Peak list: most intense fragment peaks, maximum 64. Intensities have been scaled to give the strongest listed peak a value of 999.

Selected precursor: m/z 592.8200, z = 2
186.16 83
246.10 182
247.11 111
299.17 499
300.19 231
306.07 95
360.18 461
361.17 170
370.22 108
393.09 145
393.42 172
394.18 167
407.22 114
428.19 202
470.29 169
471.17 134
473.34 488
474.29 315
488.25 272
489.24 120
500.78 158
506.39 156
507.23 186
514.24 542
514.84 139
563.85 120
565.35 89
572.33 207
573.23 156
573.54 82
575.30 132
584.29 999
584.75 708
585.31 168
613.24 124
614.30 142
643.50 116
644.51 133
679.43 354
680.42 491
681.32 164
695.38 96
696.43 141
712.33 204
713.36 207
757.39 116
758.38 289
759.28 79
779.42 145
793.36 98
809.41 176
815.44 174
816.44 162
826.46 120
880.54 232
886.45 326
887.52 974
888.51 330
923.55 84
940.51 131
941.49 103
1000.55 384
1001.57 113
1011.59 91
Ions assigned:
186.16 → b2
246.10 → y2
299.17 → b3
360.18 → y3
428.19 → b4
473.34 → y4
572.33 → y5
584.75 → parent-NH3²⁺
613.24 → b6
643.50 → y6
695.38 → b7-NH3
712.33 → b7
757.39 → y7
886.45 → y8
Sequences that fit:
  NAIENAVLNAR: 99%
PTMs: none | Molecular formula: C49H85N17O17 | Calculated monoisotopic mass: 1183.6309 Da | Precursor mass error: -4.6 ppm | Intensity explained: 27% | Cleavages seen: 8 of 10 | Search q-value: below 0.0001 | Organism: Prymnesium parvum | Order not shown by the fragments: N1-A2, A10-R11

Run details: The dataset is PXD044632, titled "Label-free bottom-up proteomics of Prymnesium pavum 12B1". The sample is from Prymnesium parvum. Recorded for this sample: strain: 12B1; material: lyophilized cell pellet; extract: tryptic peptides (urea/SDS lysate). Protease: trypsin. Peptides were fragmented with CID and the spectra were recorded on Orbitrap Fusion. MS2 resolution: low (0.5 m/z tolerance).